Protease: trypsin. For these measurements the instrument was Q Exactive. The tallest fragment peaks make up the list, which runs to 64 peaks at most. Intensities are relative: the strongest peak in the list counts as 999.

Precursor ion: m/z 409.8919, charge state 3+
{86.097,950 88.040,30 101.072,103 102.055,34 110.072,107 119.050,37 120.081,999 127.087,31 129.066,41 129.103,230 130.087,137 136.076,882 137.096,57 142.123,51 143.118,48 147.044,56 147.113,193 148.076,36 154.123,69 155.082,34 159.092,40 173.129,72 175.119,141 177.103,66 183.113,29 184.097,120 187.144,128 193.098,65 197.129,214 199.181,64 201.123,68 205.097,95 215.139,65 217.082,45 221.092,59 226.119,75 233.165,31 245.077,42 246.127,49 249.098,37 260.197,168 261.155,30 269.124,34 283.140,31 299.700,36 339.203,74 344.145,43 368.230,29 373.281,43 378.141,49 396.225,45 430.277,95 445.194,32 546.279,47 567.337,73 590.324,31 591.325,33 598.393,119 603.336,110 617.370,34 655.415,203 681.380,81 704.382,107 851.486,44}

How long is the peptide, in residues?
Length: 12 residues.

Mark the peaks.
175.119 y1 +R, 430.277 y4 +ALA, 567.337 y5 +H, 681.380 y6 +N, 851.486 y8 +GL, 205.097 b2 +FG, 177.103 a2, 86.097 imm. L/I, 110.072 imm. H, 120.081 imm. F

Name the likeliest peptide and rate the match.
FGATGLNHALAR
Confidence: 99%

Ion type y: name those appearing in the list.
y1, y4, y5, y6 and y8.

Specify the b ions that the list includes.
b2.